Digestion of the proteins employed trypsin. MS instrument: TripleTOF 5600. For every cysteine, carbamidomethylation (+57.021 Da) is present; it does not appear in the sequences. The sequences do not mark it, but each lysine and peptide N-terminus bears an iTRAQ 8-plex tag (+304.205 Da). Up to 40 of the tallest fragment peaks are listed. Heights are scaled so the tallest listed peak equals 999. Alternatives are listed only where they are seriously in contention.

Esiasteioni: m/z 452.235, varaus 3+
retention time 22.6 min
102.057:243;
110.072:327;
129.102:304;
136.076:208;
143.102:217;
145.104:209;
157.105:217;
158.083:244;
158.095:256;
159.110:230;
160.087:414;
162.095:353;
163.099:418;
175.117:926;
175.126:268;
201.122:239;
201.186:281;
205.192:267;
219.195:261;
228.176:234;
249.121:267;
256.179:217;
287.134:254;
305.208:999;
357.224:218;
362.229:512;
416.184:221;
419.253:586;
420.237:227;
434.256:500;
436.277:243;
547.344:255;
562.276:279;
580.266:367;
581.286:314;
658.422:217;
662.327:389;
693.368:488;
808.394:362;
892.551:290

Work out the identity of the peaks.
175.117  y1 +R
580.266  y4 +EFE
693.368  y5 +L
808.394  y6 +D
419.253  b1 +N
662.327  b3 +QD
158.095  y1-NH3
287.134  y2-NH3

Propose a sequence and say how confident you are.
1) NQDLEFER, 0.99

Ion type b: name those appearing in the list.
b1 and b3.